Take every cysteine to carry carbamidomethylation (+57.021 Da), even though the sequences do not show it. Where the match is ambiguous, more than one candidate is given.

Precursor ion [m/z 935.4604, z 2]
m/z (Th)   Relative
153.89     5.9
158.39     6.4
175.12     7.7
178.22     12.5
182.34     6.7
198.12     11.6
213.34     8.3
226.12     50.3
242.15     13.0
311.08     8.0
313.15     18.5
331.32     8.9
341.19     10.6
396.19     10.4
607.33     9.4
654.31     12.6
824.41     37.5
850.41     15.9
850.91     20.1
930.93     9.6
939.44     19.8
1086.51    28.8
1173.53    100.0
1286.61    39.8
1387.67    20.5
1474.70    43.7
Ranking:
1. GLPQSTISFDGIYANMR 99%
Modifications: none
Monoisotopic mass: 1868.9091 Da
Intensity explained: 76%
Bonds covered: 10 of 16
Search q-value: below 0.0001
Observed mass: 1868.906 Da
Order not fixed by the main ion series: G1-L2, P3-Q4, G11-I12, Y13-M16
Fragment assignments: y1 = 175.12, y5 = 654.31, y7 = 824.41, y8 = 939.44, y9 = 1086.51, y10 = 1173.53, y11 = 1286.61, y12 = 1387.67, y13 = 1474.70, y15++ = 850.41, int(PQ-CO) = 198.12, int(PQ) = 226.12, y15++ isotope = 850.91

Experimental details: The specimen is from Homo sapiens. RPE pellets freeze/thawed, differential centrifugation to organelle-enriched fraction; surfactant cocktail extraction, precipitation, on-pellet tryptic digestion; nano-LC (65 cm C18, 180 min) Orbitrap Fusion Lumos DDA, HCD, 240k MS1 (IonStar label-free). Sample details: material: retinal pigment epithelium, organelle-enriched fraction; clinical group: early AMD (Minnesota Grading System stage 2). Digestion enzyme: trypsin. Acquisition was done on Orbitrap Fusion Lumos.